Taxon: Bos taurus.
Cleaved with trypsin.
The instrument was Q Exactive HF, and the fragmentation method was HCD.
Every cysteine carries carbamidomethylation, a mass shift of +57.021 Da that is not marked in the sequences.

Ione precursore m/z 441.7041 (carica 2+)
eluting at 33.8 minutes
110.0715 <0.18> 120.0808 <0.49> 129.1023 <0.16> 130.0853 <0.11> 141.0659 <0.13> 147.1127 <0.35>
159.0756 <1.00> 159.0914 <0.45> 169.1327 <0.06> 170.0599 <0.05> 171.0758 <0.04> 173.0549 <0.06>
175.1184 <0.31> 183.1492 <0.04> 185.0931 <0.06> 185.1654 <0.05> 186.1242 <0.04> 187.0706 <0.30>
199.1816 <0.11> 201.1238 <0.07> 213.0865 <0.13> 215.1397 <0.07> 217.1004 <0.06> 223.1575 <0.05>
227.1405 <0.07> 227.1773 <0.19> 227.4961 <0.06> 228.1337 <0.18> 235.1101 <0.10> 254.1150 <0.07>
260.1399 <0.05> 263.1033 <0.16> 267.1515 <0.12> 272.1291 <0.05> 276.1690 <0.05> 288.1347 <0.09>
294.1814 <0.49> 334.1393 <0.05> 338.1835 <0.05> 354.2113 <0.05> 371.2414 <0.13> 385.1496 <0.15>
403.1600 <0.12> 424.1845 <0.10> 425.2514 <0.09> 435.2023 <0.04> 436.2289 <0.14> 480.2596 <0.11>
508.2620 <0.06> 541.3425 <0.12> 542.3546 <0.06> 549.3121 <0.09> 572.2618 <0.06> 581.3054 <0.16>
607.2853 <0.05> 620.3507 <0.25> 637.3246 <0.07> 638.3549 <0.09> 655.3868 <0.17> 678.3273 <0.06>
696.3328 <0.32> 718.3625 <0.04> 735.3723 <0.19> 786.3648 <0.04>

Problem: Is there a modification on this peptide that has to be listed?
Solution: Modifications to report: none.

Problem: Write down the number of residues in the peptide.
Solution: 7 residues long.

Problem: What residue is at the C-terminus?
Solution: K = lysine.

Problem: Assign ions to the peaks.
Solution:
m/z 147.1127: y1
m/z 294.1814: y2
m/z 480.2596: y3
m/z 581.3054: y4
m/z 696.3328: y5
m/z 187.0706: b2
m/z 129.1023: y1-H2O
m/z 130.0853: y1-NH3
m/z 276.1690: y2-H2O
m/z 678.3273: y5-H2O
m/z 159.0756: a2
m/z 260.1399: int. TW-CO
m/z 288.1347: int. TW
m/z 385.1496: int. DTW-H2O
m/z 403.1600: int. DTW
m/z 435.2023: int. TWF
m/z 120.0808: imm F
m/z 159.0914: imm W

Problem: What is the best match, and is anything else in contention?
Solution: {"DADTWFK": 0.99}

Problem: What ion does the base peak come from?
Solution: The peak at m/z 159.0756 comes from a2, that is, the first 2 residues (DA), charge 1+, minus CO.

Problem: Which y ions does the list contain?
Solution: y1, y2, y3, y4 and y5.

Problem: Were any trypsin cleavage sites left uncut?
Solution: No, none.